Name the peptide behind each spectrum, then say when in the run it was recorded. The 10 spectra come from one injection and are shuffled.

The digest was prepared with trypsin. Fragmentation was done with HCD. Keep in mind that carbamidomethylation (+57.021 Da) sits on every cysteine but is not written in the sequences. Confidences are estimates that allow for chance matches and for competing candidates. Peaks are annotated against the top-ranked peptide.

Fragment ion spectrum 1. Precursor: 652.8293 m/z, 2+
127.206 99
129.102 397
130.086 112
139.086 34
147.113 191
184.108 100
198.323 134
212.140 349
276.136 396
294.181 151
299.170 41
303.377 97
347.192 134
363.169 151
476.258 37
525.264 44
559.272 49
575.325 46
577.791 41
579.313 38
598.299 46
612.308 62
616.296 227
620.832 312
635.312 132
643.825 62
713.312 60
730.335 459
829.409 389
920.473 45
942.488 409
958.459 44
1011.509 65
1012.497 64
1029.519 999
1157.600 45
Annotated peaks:
- y1 +K, 147.11
- y3 +AE, 347.19
- y5 +PD, 559.27
- y6 +G, 616.30
- y7 +N, 730.34
- y8 +V, 829.41
- y9 +L, 942.49
- y11 +KS, 1157.60
- y11 2+, 579.31
- b2 +M(ox)K, 276.14
- b3 +S, 363.17
- b4 +L, 476.26
- b5 +V, 575.33
- b9, 958.46
- b10 +A, 1029.52
- y1-H2O, 129.10
- y1-NH3, 130.09
- y7-NH3, 713.31
- b2-CH4SO, 212.14
- b3-CH4SO, 299.17
- b10-H2O, 1011.51
- b10-NH3, 1012.50
- prec-CH4SO 2+, 620.83
- prec-H2O 2+, 643.83
Putative peptide: M(ox)KSLVNGPDAEK
Posterior probability: 99%
Elution time: 7.0 minutes

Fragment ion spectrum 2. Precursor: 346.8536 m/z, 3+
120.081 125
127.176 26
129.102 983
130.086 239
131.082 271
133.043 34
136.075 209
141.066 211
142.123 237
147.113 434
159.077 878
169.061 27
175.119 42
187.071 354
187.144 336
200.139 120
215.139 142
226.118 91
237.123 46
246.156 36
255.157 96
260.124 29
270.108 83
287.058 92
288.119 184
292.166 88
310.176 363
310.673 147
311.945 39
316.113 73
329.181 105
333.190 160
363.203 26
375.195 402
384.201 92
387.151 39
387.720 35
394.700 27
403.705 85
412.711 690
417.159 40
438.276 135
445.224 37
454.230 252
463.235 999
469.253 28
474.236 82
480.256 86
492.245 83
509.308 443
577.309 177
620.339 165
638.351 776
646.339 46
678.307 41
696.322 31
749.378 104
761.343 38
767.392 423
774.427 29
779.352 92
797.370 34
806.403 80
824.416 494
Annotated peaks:
- y1 +K, 147.11
- y2 +Y, 310.18
- y3 +K, 438.28
- y4 +A, 509.31
- y4 2+, 255.16
- y5 +E, 638.35
- y6 +E, 767.39
- y6 2+, 384.20
- y7 +G, 824.42
- y7 2+, 412.71
- y8 2+ +T, 463.24
- b2 +IT, 215.14
- y1-H2O, 129.10
- y1-NH3, 130.09
- y2-H2O, 292.17
- y5-H2O, 620.34
- y5-H2O 2+, 310.67
- y6-H2O, 749.38
- y6-H2O 2+, 375.20
- y7-H2O, 806.40
- y7-H2O 2+, 403.71
- y8-H2O 2+, 454.23
- a2, 187.14
- internal-TG-CO, 131.08
- internal-TG-H2O, 141.07
- internal-TG, 159.08
- internal-GE-H2O, 169.06
- internal-GE, 187.07
- internal-AK, 200.14
- internal-TGE-H2O, 270.11
- internal-TGE, 288.12
- internal-GEE, 316.11
- internal-EAK, 329.18
- internal-AKY, 363.20
- internal-GEEA, 387.15
- internal-TGEE, 417.16
- internal-EAKY, 492.25
- imm. Y, 136.08
Putative peptide: ITGEEAKYK
Posterior probability: 99%
Elution time: 2.8 minutes

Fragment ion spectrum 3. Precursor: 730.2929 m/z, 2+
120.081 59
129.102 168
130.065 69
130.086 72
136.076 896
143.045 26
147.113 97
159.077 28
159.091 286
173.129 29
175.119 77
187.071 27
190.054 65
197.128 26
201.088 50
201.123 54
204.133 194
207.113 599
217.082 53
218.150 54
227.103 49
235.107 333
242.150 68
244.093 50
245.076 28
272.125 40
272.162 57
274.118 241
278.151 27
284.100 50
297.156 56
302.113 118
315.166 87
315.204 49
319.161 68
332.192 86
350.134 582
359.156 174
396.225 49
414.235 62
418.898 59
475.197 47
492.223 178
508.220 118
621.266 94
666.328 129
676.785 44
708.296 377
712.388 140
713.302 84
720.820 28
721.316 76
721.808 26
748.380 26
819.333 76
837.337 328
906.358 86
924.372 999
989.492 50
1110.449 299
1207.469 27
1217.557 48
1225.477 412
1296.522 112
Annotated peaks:
- y1 +K, 147.11
- y2 +A, 218.15
- y3 +N, 332.19
- y4 +C, 492.22
- y5 +E, 621.27
- y6 +S, 708.30
- y7 +E, 837.34
- y8 +S, 924.37
- y9 +W, 1110.45
- y10 +D, 1225.48
- y11 +A, 1296.52
- b2 +YA, 235.11
- b3 +D, 350.13
- y1-H2O, 129.10
- y1-NH3, 130.09
- y2-NH3, 201.12
- y3-NH3, 315.17
- y4-NH3, 475.20
- y7-H2O, 819.33
- y8-H2O, 906.36
- y10-H2O, 1207.47
- a2, 207.11
- internal-AD-CO, 159.08
- internal-AD, 187.07
- internal-SE, 217.08
- internal-WS, 274.12
- internal-DW, 302.11
- imm. Y, 136.08
- imm. W, 159.09
Putative peptide: YADWSESECNAK
Posterior probability: 99%
Elution time: 25.7 minutes

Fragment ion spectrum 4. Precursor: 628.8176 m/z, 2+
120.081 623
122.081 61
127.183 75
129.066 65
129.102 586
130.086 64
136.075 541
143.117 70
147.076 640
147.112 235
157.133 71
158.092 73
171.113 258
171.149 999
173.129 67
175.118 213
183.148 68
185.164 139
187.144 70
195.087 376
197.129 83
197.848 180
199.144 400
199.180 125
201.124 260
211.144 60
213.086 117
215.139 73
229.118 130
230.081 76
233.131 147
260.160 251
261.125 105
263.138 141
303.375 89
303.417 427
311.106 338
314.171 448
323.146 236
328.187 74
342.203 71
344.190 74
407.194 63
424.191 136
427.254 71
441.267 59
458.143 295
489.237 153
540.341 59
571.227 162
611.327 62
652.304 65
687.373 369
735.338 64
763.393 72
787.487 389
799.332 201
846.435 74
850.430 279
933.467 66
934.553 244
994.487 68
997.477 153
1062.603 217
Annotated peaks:
- y2 +GA, 147.08
- y3 +I, 260.16
- y4 +M(ox), 407.19
- b2 +VV, 199.14
- b3 +D, 314.17
- b4 +L, 427.25
- b5 +L, 540.34
- b6 +M(ox), 687.37
- b7 +Y, 850.43
- b8 +M(ox), 997.48
- y2-H2O, 129.07
- y9-CH4SO, 994.49
- b8-CH4SO, 933.47
- a2, 171.15
- internal-VDL, 328.19
- internal-DLL, 342.20
- internal-LM(ox)Y, 424.19
- internal-VDLL, 441.27
- internal-M(ox)YM(ox), 458.14
- internal-DLLM(ox), 489.24
- internal-LM(ox)YM(ox), 571.23
- imm. Y, 136.08
Putative peptide: VVDLLM(ox)YM(ox)IGA
Posterior probability: 99%
Elution time: 70.4 minutes

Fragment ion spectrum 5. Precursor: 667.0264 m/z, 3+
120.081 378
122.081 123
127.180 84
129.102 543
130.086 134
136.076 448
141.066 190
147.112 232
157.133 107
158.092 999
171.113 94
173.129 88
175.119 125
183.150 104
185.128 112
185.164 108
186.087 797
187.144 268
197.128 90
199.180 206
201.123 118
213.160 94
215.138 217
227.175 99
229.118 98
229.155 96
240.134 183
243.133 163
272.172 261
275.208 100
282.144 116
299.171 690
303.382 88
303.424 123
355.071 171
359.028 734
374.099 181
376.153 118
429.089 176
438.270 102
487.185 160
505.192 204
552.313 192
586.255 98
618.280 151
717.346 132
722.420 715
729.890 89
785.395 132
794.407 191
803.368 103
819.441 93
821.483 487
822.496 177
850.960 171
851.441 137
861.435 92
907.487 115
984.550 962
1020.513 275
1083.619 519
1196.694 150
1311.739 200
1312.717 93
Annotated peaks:
- y1 +K, 147.11
- y2 +K, 275.21
- y3 +Y, 438.27
- y4 +N, 552.31
- y6 +GI, 722.42
- y7 +V, 821.48
- y8 +Y, 984.55
- y9 +V, 1083.62
- y10 +L, 1196.69
- y11 +D, 1311.74
- y12 2+ +M(ox), 729.89
- y13 2+ +E, 794.41
- y15 2+ +II, 907.49
- b2 +NA, 186.09
- b3 +I, 299.17
- b7, 803.37
- y1-H2O, 129.10
- y1-NH3, 130.09
- y13-H2O 2+, 785.40
- b3-NH3, 282.14
- a2, 158.09
- internal-AI-CO, 157.13
- internal-GI, 171.11
- internal-AI, 185.13
- internal-LV-CO, 185.16
- internal-II-CO, 199.18
- internal-DL-CO, 201.12
- internal-LV, 213.16
- internal-IE-CO, 215.14
- internal-II, 227.18
- internal-DL, 229.12
- internal-IE, 243.13
- internal-M(ox)DL, 376.15
- internal-IEM(ox)D, 505.19
- imm. Y, 136.08
Putative peptide: NAIIEM(ox)DLVYVGINYKK
Posterior probability: 99%
Elution time: 70.0 minutes

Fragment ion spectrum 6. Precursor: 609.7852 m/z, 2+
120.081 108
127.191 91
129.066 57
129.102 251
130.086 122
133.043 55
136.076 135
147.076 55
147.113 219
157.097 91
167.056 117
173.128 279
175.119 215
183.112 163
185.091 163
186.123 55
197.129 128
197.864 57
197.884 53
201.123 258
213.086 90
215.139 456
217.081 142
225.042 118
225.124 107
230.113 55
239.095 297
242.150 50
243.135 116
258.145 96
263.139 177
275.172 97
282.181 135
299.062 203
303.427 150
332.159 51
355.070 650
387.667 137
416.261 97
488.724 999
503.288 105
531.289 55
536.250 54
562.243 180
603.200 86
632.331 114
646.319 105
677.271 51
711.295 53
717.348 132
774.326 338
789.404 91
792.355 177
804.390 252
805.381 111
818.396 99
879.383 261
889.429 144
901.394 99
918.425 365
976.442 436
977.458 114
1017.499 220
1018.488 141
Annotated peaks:
- y1 +K, 147.11
- y2 +Q, 275.17
- y4 +EV, 503.29
- y5 +E, 632.33
- y6 +C, 792.36
- y7 +S, 879.38
- y8 +P, 976.44
- y8 2+, 488.72
- b2 +EL, 243.14
- y1-H2O, 129.10
- y1-NH3, 130.09
- y2-NH3, 258.15
- b2-H2O, 225.12
- a2, 215.14
- imm. C(cam), 133.04
Putative peptide: ELPSCEEVQK
Posterior probability: 99%
Elution time: 23.5 minutes

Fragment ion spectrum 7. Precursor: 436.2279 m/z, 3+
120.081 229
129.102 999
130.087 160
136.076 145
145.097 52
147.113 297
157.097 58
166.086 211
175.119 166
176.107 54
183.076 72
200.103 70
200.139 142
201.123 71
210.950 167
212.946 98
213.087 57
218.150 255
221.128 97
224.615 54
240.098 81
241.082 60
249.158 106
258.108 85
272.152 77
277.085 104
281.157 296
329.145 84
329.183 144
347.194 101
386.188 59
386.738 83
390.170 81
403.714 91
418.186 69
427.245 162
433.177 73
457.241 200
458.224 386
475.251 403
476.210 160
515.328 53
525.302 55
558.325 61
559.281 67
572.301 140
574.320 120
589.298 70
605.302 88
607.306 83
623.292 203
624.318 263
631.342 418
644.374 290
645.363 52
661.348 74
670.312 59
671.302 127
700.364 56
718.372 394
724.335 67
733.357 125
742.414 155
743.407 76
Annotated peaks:
- y1 +K, 147.11
- y2 +A, 218.15
- y3 +E, 347.19
- y4 +Q, 475.25
- y5 +V, 574.32
- y6 +G, 631.34
- y7 +S, 718.37
- b2 +AK, 200.14
- b5 +M(ox)EL, 589.30
- b7 +SG, 733.36
- y1-H2O, 129.10
- y1-NH3, 130.09
- y2-NH3, 201.12
- y3-H2O, 329.18
- y4-H2O, 457.24
- y4-NH3, 458.22
- y7-H2O, 700.36
- b5-CH4SO, 525.30
- internal-QEA, 329.15
- internal-M(ox)EL, 390.17
Putative peptide: AKM(ox)ELSGVQEAK
Posterior probability: 99%
Elution time: 5.3 minutes

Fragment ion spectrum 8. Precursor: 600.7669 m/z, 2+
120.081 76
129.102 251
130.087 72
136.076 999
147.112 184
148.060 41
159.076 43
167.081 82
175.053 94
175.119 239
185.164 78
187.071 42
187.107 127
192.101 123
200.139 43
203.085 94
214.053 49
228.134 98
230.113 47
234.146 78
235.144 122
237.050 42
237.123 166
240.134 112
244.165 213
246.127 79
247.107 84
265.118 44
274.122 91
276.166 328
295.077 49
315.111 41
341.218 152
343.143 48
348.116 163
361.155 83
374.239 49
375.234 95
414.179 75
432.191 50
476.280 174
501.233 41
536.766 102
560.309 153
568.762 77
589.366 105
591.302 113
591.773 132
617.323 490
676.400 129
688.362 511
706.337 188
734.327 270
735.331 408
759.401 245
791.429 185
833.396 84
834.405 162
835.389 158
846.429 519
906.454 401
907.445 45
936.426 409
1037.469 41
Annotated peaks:
- y1 +R, 175.12
- y2 +T, 276.17
- y3 +V, 375.23
- y4 +T, 476.28
- y5 +L, 589.37
- y6 +S, 676.40
- y7 +D, 791.43
- y8 +D, 906.45
- b2 +M(ox)M(ox), 295.08
- prec-CH4SO 2+, 568.76
Putative peptide: M(ox)M(ox)DDSLTVTR
Posterior probability: 99%
Elution time: 15.3 minutes

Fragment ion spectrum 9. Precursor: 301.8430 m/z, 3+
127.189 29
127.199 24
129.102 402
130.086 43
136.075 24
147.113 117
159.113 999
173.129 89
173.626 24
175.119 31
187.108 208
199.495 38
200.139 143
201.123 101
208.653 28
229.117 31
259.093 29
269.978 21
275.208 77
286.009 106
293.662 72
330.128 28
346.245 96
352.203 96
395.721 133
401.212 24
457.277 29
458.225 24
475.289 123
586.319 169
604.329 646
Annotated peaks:
- y1 +K, 147.11
- y2 +K, 275.21
- y3 +A, 346.25
- y3 2+, 173.63
- y4 +E, 475.29
- y5 +E, 604.33
- y6 2+ +V, 352.20
- y7 2+ +S, 395.72
- b2 +LS, 201.12
- y1-H2O, 129.10
- y1-NH3, 130.09
- y4-H2O, 457.28
- y5-H2O, 586.32
- y5-H2O 2+, 293.66
- a2, 173.13
- internal-SV-CO, 159.11
- internal-SV, 187.11
- internal-AK, 200.14
- internal-VE, 229.12
- internal-EE, 259.09
- internal-EEA, 330.13
- internal-EEAK, 458.23
Putative peptide: LSVEEAKK
Posterior probability: 99%
Elution time: 3.8 minutes

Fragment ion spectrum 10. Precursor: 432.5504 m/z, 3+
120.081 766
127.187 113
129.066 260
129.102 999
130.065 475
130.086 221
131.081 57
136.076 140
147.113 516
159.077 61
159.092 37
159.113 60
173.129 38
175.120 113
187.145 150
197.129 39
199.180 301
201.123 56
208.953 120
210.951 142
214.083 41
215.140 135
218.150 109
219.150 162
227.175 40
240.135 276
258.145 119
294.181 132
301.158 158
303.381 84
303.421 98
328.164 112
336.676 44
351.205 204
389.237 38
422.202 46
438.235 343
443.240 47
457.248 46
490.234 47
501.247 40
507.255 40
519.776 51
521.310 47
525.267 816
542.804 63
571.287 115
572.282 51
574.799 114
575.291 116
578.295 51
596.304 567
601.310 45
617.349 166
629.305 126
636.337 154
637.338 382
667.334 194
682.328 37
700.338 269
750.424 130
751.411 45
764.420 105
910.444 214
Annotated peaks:
- y1 +K, 147.11
- y2 +F, 294.18
- y3 +G, 351.21
- y4 +S, 438.24
- y5 +S, 525.27
- y6 +A, 596.30
- y9 +GWA, 910.44
- y10 2+ +K, 519.78
- b2 +GA, 129.07
- b6, 629.31
- b7 +A, 700.34
- y1-H2O, 129.10
- y1-NH3, 130.09
- y5-H2O, 507.26
- y6-H2O, 578.30
- y11-H2O 2+, 575.29
- b7-H2O, 682.33
- a6, 601.31
- internal-AS-CO, 131.08
- internal-AS, 159.08
- internal-EK-H2O, 240.14
- internal-EK, 258.15
- internal-KGWA, 443.24
- internal-EKGW, 501.25
- imm. F, 120.08
- imm. W, 159.09
Putative peptide: GAEKGWAASSGFK
Posterior probability: 99%
Elution time: 59.3 minutes